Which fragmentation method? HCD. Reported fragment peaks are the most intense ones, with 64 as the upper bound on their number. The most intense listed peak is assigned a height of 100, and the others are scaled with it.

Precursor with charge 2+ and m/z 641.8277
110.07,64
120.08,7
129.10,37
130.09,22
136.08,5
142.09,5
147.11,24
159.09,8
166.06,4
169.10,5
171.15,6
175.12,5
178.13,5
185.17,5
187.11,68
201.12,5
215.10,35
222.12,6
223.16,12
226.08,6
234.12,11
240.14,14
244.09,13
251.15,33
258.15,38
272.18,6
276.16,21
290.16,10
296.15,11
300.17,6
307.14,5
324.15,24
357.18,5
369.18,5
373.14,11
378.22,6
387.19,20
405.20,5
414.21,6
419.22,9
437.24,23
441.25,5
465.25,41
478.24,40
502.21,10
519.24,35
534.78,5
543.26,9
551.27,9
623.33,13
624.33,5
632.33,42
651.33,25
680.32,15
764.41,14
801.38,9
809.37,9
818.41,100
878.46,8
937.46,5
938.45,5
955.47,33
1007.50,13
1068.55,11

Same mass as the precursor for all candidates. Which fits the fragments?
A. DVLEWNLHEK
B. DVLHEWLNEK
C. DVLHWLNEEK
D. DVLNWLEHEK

C. Matched b and y fragment ions: 8 for A, 10 for B, 16 for C and 8 for D.

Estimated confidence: 99%
Assigned peaks: [(818.41, "y6"), (187.11, "a2"), (110.07, "imm(H)"), (632.33, "y5"), (465.25, "b4"), (478.24, "y7++"), (258.15, "y2-H2O"), (129.10, "y1-H2O"), (519.24, "y4"), (215.10, "b2"), (251.15, "LH internal"), (955.47, "y7"), (651.33, "b5"), (324.15, "HW internal"), (147.11, "y1"), (130.09, "y1-NH3"), (276.16, "y2"), (387.19, "y3-H2O"), (764.41, "b6"), (244.09, "NE internal"), (1007.50, "b8"), (623.33, "a5"), (223.16, "LH-CO internal"), (373.14, "NEE internal"), (296.15, "HW-CO internal"), (1068.55, "y8"), (502.21, "y4-NH3"), (801.38, "y6-NH3"), (543.26, "WLNE internal"), (878.46, "b7"), (159.09, "imm(W)"), (300.17, "WL internal"), (226.08, "NE-H2O internal"), (272.18, "WL-CO internal"), (414.21, "WLN internal"), (405.20, "y3"), (357.18, "LNE internal"), (938.45, "y7-H2O M+1"), (937.46, "y7-H2O"), (534.78, "y8++")]